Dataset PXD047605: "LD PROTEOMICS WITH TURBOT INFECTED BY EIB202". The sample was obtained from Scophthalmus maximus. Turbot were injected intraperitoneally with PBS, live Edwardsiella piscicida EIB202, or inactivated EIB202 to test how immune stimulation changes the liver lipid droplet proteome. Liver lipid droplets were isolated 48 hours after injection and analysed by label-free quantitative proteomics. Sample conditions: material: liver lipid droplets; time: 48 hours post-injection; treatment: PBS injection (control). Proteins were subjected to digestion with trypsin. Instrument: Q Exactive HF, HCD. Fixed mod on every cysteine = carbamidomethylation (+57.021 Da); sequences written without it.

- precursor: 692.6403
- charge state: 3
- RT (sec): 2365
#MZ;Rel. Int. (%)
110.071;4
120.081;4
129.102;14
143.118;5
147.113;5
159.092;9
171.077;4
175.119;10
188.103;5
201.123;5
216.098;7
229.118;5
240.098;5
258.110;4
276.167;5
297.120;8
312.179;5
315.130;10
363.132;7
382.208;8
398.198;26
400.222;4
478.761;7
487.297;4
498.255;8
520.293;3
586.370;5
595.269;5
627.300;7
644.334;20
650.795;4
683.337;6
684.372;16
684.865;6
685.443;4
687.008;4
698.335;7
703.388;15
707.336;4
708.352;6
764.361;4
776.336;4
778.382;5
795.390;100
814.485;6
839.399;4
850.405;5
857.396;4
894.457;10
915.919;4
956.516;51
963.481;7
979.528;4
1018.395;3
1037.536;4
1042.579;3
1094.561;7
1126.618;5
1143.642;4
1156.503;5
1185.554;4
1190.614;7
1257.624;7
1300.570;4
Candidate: NTM[Oxidation]WNLDGSM[Oxidation]VPAEWHR
Estimated probability: 0.99
Calculated monoisotopic mass: 2074.8989 Da; Precursor error: +0.1 ppm; Share of listed intensity explained: 45%; Protein match: NADH dehydrogenase [ubiquinone] 1 alpha subcomplex subunit 12 (NDUFA12, A0A2U9B395); Precursor neutral mass: 2074.899 Da
Fragment ions: 110.07 [imm. H]; 159.09 [imm. W]; 175.12 [y1]; 188.10 [a2]; 201.12 [internal LD-CO]; 216.10 [b2]; 229.12 [internal LD]; 312.18 [y2]; 363.13 [b3]; 398.20 [y6++]; 498.26 [y3]; 627.30 [y4]; 650.80 [y11++]; 698.34 [y5]; 707.34 [y12++]; 764.36 [y13++]; 776.34 [b6]; 795.39 [y6]; 857.40 [y14++]; 894.46 [y7]; 1018.40 [b9-NH3]; 1185.55 [y10]; 1300.57 [y11]
Probably co-isolated: KYDYIPNFAVR, 2+, precursor 693.36. Ions: 683.34 [b5]; 703.39 [y6]; 1094.56 [y9]; 1257.62 [y10]